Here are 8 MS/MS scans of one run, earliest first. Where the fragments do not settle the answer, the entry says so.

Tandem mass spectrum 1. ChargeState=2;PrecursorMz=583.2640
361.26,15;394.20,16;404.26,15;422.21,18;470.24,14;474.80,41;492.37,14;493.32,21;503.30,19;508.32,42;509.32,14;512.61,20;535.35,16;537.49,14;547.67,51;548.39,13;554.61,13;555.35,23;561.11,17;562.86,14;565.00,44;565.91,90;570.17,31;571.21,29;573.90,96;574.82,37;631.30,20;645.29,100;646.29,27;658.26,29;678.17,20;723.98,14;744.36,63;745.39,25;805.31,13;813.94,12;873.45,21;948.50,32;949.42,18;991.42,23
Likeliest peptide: GC(+57.02)GFVHFADR
Match probability: 99%
Molecular formula: C51H72N16O14S
Share of listed intensity explained: 45%
Bonds covered: 6 of 9
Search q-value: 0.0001
Protein: RRM domain-containing protein (CHLRE_16g652900v5, A0A2K3CSY9)
Location: 155-164
Peak assignments: y3 361.26; a4 394.20; b4 422.21; y8++ 474.80; b5-H2O 503.30; y4 508.32; y4 isotope 509.32; y5 645.29; y5 isotope 646.29; b6 658.26; y6 744.36; y6 isotope 745.39; b7 805.31; y7-H2O 873.45; y8 948.50; y8 isotope 949.42; b9 991.42

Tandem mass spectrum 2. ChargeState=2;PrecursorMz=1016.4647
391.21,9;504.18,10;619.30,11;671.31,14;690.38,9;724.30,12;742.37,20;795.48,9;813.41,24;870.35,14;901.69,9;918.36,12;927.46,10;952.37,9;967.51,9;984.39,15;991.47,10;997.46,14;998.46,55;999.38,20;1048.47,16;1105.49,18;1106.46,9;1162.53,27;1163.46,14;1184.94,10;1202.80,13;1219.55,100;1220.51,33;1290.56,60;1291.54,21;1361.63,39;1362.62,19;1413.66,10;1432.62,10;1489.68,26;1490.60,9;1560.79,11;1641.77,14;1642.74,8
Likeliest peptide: ASALEAGAAAGGGGDDAADLSER
Match probability: 99%
Molecular formula: C80H130N26O36
Share of listed intensity explained: 80%
Bonds covered: 14 of 22
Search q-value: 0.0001
Peak assignments: y3 391.21; y4 504.18; y5 619.30; b8 671.31; y6 690.38; b9-H2O 724.30; b9 742.37; b10-H2O 795.48; b10 813.41; b11 870.35; b12 927.46; b13 984.39; y9 991.47; y10 1048.47; y11 1105.49; y11 isotope 1106.46; y12 1162.53; y12 isotope 1163.46; y13 1219.55; y13 isotope 1220.51; y14 1290.56; y14 isotope 1291.54; y15 1361.63; y15 isotope 1362.62; b18 1413.66; y16 1432.62; y17 1489.68; y17 isotope 1490.60; y18 1560.79; b20 1641.77; b20 isotope 1642.74

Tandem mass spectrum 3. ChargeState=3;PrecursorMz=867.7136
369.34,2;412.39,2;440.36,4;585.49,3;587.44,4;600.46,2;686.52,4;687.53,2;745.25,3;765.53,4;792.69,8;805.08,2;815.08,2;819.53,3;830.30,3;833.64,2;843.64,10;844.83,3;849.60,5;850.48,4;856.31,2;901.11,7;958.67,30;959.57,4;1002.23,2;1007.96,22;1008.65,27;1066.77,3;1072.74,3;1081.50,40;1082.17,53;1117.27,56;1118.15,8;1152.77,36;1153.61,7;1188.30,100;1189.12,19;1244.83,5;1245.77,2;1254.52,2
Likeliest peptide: LLAAAFVDDGVC(+57.02)DC(+57.02)C(+57.02)DGSDEVKGK
Match probability: 99%
Molecular formula: C106H169N29O41S3
Share of listed intensity explained: 67%
Bonds covered: 11 of 23
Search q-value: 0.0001
Protein: Glucosidase 2 subunit beta (CHLRE_17g725350v5, A0A2K3CQK9)
Location: 90-113
Peak assignments: b4 369.34; b5 440.36; b6 587.44; b7 686.52; y13++ 765.53; y8 819.53; y23+++ 830.30; y15++ 843.64; y16++ 901.11; y17++ 958.67; y18++ 1007.96; b11 1072.74; y19++ 1081.50; y20++ 1117.27; y21++ 1152.77; y22++ 1188.30; y23++ 1244.83

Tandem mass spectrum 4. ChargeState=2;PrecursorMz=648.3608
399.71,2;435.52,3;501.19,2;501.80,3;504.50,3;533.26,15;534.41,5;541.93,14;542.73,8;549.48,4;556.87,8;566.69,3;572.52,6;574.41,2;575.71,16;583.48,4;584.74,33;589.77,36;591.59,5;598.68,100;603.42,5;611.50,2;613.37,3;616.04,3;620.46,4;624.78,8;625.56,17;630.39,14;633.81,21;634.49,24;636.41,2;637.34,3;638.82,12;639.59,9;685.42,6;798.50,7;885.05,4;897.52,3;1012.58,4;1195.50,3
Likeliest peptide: ALVDVLLAHGC(+57.02)K
Match probability: 90%
Molecular formula: C57H98N16O16S
Share of listed intensity explained: 12%
Bonds covered: 7 of 11
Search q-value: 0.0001
Protein: Cns1/TTC4 wheel domain-containing protein (CHLRE_08g375650v5, A0A2K3DHN8)
Location: 210-221
Peak assignments: y4 501.19; y5 572.52; b11++ 575.71; a6 583.48; b6 611.50; y6 685.42; y7 798.50; y8 897.52; y9 1012.58

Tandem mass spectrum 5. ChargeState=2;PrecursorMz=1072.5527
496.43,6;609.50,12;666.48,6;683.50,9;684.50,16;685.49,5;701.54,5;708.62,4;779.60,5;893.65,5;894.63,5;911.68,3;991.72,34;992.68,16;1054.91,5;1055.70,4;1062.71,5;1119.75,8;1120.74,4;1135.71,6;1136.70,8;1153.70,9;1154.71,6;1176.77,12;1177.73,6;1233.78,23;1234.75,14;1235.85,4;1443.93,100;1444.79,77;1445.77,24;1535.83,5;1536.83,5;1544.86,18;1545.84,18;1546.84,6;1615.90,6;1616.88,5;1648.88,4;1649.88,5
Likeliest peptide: ALENTATPLGGGAPDAVLTYGR
Match probability: 99%
Molecular formula: C93H150N26O32
Share of listed intensity explained: 90%
Bonds covered: 12 of 21
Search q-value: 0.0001
Protein: tripeptidyl-peptidase II (CHLRE_16g675350v5, A0A2K3CVF8)
Location: 577-598
Peak assignments: y4 496.43; y5 609.50; b7-H2O 683.50; b7-NH3 684.50; b7-NH3 isotope 685.49; b7 701.54; y6 708.62; y7 779.60; b9-H2O 893.65; b9 911.68; y9 991.72; y9 isotope 992.68; y10 1062.71; y11 1119.75; y11 isotope 1120.74; b13-H2O 1135.71; b13-NH3 1136.70; b13 1153.70; b13 isotope 1154.71; y12 1176.77; y12 isotope 1177.73; y13 1233.78; y13 isotope 1234.75; y15 1443.93; y15 isotope 1444.79; b17 1535.83; b17 isotope 1536.83; y16 1544.86; y16 isotope 1545.84; y17 1615.90; y17 isotope 1616.88; b18 1648.88; b18 isotope 1649.88

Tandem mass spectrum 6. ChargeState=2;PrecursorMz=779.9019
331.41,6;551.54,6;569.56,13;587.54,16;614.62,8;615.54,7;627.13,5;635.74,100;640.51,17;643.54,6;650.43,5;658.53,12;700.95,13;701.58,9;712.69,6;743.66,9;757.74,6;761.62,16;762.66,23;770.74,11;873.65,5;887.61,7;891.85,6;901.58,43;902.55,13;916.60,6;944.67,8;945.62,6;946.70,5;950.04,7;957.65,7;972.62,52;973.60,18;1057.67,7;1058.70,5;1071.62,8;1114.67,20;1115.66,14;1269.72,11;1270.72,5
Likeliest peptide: GTMPTVAPNMDALLK
Match probability: 90%
Molecular formula: C67H115N17O21S2
Share of listed intensity explained: 61%
Bonds covered: 5 of 14
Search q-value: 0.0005
Protein: ACT domain-containing protein (CHLRE_13g571300v5, A0A2K3CZS3)
Location: 267-281
Peak assignments: b6-H2O 569.56; b6 587.54; y12++ 635.74; b7-H2O 640.51; b7 658.53; y13++ 700.95; parent-H2O++ 770.74; y8 901.58; y8 isotope 902.55; y9 972.62; y9 isotope 973.60; y10 1071.62; y12 1269.72; y12 isotope 1270.72

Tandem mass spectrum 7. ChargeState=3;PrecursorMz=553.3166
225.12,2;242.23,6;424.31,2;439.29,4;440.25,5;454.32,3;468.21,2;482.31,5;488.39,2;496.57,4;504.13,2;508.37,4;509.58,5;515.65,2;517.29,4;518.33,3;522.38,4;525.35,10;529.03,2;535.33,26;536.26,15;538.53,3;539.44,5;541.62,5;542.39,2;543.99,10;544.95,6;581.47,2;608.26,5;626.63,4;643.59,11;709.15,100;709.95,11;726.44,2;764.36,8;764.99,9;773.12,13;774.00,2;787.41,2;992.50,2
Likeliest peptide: LQMAIADKWIEVLK
Match probability: 99%
Molecular formula: C77H128N18O20S
Share of listed intensity explained: 41%
Bonds covered: 5 of 13
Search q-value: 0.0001
Protein: 1,4-alpha-glucan branching enzyme (CHLRE_06g270100v5, A0A2K3DNA7)
Location: 562-575
Peak assignments: b2-NH3 225.12; y4 488.39; y11++ 643.59; y12++ 709.15; y13++ 773.12; y6 787.41

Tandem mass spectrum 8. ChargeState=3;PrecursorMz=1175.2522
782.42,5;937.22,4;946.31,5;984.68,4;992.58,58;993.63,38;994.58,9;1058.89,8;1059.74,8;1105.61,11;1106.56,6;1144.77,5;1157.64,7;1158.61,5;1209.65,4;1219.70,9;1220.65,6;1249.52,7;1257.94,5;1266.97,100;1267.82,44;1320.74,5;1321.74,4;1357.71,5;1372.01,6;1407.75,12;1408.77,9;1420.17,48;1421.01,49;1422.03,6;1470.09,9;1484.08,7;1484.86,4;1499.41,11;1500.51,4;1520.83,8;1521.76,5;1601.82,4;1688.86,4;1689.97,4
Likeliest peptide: EGAVTGGAGFTGAVGDDLIDSIISTNIPIFTEEEK
Match probability: 60%
Also possible: something unlisted (confidence 40%)
Peak assignments: y6 782.42; y8 992.58; y8 isotope 993.63; b23++ 1058.89; y9 1105.61; y9 isotope 1106.56; b14-H2O 1157.64; b14-H2O isotope 1158.61; y10 1219.70; y10 isotope 1220.65; b27++ 1266.97; y11 1320.74; y11 isotope 1321.74; y12 1407.75; y12 isotope 1408.77; y13 1520.83; y13 isotope 1521.76; b19 1688.86; b19 isotope 1689.97

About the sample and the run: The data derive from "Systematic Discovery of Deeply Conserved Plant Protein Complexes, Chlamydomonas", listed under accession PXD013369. Organism: Chlamydomonas reinhardtii. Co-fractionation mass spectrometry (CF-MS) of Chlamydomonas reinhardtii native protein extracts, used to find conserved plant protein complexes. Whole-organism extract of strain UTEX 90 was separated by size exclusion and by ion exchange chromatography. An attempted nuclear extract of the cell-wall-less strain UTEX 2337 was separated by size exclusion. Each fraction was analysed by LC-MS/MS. Recorded for this sample: run type: fraction series; material: whole cells; fraction: 50. Proteins were digested with trypsin. Frag. method: CID. Fragment m/z values are accurate only to about 0.5.